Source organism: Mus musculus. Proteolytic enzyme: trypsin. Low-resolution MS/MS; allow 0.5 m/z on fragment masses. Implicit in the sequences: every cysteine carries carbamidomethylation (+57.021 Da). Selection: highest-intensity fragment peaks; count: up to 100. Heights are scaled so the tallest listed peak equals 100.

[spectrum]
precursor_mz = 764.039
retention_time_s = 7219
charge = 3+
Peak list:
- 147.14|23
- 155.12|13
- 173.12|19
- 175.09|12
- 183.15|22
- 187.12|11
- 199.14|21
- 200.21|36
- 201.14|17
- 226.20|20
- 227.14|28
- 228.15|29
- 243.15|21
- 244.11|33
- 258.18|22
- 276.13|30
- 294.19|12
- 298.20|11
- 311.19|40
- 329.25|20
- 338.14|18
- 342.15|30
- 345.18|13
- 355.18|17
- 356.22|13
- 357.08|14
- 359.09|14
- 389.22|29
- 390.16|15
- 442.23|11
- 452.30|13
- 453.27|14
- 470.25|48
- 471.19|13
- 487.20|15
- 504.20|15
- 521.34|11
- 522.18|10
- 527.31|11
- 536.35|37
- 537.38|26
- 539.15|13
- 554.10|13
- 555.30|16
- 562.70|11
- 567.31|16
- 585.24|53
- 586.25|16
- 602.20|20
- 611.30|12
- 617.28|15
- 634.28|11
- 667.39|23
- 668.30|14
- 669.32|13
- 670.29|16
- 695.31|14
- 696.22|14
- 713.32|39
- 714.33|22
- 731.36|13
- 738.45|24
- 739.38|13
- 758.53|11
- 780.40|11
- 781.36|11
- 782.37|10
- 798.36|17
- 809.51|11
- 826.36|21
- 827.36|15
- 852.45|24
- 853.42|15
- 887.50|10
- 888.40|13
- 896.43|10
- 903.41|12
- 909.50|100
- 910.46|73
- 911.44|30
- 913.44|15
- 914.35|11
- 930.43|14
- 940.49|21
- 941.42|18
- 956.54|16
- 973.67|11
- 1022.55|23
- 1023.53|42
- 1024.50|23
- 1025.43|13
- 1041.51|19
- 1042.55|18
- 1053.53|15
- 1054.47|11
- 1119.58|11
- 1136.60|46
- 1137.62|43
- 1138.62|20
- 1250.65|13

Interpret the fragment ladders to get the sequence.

At charge 3+, a precursor m/z of 764.039 gives a neutral mass of 2289.095 Da.

Reading the y ions from the C-terminus, with water plus a proton (19.018) as the start:
y1 147.14: +128.12 = K/Q
y2 276.13: +128.99 = E
y3 389.22: +113.09 = L/I
y4 536.35: +147.13 = F
y5 667.39: +131.04 = M
y6 738.45: +71.06 = A
y7 852.45: +114.00 = N
y8 909.50: +57.05 = G
y9 1022.55: +113.05 = L/I
y10 1136.60: +114.05 = N
Between the last y ion and the whole peptide (MH+): 1153.50 = an unassigned stretch

The b series is read from the N-terminus and starts from a proton (1.007):
b? 329.25: +328.24 = an unassigned stretch
b? 555.30: +226.05 = maybe E + P, or L/I + L/I; order not shown
b? 670.29: +114.99 = D
b? 798.36: +128.07 = K/Q
b? 913.44: +115.08 = D
b? 1041.51: +128.07 = K/Q

Given the precursor mass, the b ion at 1041.51 and the y ion at 1136.60 break bonds that are 113.00 apart: L/I

That gives [328.24 Da][226.05 Da]D(K/Q)D(K/Q)LNLGNAMFLE(K/Q); these steps do not settle the rest. I and L are not distinguished.

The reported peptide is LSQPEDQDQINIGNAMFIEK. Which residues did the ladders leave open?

328.24: LSQ, 328.175 by calculation
226.05: PE, 226.095 by calculation
The peptide's calculated mass is 2289.095 Da.

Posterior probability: 0.99
Ions assigned: 147.14 [y1]; 173.12 [a2]; 183.15 [b2-H2O]; 258.18 [y2-H2O]; 276.13 [y2]; 311.19 [b3-H2O]; 329.25 [b3]; 389.22 [y3]; 527.31 [a5]; 536.35 [y4]; 555.30 [b5]; 667.39 [y5]; 670.29 [b6]; 738.45 [y6]; 739.38 [y6 isotope]; 780.40 [b7-H2O]; 781.36 [b7-NH3]; 798.36 [b7]; 852.45 [y7]; 853.42 [y7 isotope]; 896.43 [b8-NH3]; 909.50 [y8]; 910.46 [y8 isotope]; 913.44 [b8]; 914.35 [b8 isotope]; 1022.55 [y9]; 1023.53 [b9-H2O]; 1024.50 [b9-H2O isotope]; 1041.51 [b9]; 1136.60 [y10]